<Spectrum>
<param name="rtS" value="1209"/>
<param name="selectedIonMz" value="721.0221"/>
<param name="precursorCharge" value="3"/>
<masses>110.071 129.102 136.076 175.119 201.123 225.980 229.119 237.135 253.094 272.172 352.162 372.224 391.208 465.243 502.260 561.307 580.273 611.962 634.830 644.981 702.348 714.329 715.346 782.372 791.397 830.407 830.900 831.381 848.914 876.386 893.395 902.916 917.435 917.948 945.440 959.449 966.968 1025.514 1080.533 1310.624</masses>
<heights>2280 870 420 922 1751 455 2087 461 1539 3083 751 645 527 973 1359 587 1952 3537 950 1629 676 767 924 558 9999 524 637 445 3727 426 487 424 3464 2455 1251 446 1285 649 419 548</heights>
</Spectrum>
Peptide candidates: {"DIVHDPSESRPLTPDTEPR": 0.99}
Molecular formula: C91H145N27O34 | Share of listed intensity explained: 81% | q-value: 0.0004 | Precursor neutral mass: 2160.044 Da | Order not fixed by the main ion series: D1-I2, P6-E8, S9-R10, P11-T13, P14-D15, T16-E17
Interpreted peaks: y1 175.12, y2 272.17, y4 502.26, y6 714.33, y9 1025.51, y11^2 634.83, y14^2 791.40, y15^2 848.91, y16^2 917.44, y16^3 611.96, y17^2 966.97, y17^3 644.98, b2 229.12, b4 465.24, b5 580.27, b8 893.40, b15^2 830.41, b17^2 945.44, a2 201.12, precursor-17^3 715.35, internal VH 237.14, internal HD 253.09, internal VHD 352.16, immonium H 110.07

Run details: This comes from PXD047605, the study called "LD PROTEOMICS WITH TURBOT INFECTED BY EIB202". Organism of origin: Scophthalmus maximus. Digestion was done with trypsin. Instrument and fragmentation method: Q Exactive HF, HCD.